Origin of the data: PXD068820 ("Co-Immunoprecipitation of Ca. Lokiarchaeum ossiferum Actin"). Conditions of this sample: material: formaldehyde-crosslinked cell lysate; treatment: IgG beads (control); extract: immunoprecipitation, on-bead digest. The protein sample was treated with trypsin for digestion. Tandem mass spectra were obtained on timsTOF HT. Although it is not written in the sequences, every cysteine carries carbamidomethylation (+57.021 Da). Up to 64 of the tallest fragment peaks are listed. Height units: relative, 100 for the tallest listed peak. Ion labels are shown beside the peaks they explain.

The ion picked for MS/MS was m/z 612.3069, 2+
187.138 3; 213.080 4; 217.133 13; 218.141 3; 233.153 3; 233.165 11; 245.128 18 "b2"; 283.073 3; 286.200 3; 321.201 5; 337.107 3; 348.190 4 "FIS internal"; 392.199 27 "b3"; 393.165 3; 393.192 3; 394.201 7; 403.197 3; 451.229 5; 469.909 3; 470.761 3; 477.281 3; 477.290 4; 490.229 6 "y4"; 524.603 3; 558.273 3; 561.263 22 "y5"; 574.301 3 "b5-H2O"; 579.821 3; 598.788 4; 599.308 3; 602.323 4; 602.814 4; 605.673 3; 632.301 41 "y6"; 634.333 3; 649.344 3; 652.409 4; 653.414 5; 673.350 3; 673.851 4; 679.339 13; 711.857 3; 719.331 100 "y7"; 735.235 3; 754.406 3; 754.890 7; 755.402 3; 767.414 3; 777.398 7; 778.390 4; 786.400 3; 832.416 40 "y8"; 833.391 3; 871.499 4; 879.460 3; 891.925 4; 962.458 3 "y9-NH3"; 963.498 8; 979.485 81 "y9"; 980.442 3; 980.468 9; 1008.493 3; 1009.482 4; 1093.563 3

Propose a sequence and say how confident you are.
MIFISAAEGER
How sure: 0.99

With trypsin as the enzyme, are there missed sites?
It has none.

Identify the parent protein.
F420-non-reducing hydrogenase iron-sulfur subunit D domain-containing protein (NEF87_004619, A0ABY6I0I7), residues 30 to 40.

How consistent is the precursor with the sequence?
Error in ppm: -1.9 (calculated m/z 612.3081).

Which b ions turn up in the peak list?
b2 and b3.